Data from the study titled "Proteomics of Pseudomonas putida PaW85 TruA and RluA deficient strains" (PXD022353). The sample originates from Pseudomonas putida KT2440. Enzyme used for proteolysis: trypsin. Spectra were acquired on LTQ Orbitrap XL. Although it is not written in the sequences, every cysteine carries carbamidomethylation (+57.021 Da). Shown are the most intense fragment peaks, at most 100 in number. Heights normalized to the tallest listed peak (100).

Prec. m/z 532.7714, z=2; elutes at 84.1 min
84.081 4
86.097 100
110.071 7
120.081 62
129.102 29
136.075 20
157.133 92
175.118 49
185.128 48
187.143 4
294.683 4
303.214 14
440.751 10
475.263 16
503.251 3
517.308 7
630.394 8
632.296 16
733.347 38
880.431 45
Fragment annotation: {"86.097": "L/I immonium", "120.081": "F immonium", "157.133": "a(2)", "175.118": "y(1)", "185.128": "b(2)", "503.251": "y(4)", "632.296": "y(5)", "733.347": "y(6)"}
Top hit: ALFTEQAER
Probability: 99%
Modifications: none
Molecular formula: C46H73N13O16
Precursor mass error: -1.5 ppm
Share of listed intensity explained: 71%
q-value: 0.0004
Species: Pseudomonas putida
Observed mass: 1063.528 Da
Order not fixed by the main ion series: A1-L2, Q6-E8